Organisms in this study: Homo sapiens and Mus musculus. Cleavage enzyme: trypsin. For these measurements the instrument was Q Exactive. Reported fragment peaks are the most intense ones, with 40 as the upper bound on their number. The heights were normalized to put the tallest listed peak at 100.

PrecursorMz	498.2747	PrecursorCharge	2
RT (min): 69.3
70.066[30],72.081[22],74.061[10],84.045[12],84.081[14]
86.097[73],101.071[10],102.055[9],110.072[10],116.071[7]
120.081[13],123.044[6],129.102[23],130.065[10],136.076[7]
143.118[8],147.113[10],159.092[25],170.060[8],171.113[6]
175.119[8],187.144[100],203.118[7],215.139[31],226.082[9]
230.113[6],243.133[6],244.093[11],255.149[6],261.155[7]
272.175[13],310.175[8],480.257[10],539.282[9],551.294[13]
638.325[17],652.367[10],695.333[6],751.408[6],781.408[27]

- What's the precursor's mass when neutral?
  Neutral mass = 2 × (m/z − 1.00728) = 994.535 Da.

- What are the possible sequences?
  {"TLELTQYK": "firm, 99%"}

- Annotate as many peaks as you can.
  a1 (74.061); immonium E-H2O (84.045); immonium K-NH3 (84.081); immonium L/I (86.097); immonium Q (101.071); immonium E (102.055); y1-H2O (129.102); immonium Y (136.076); y1 (147.113); a2 (187.144); b2 (215.139); internal TQ (230.113); internal LE (243.133); y2 (310.175); y4 (539.282); y5 (652.367); y6 (781.408)
Likely co-fragmented peptide: ENLSAAFSR [z=2] - y1 (175.119); b2 (244.093); y4 (480.257); y5 (551.294); y6 (638.325); y7 (751.408)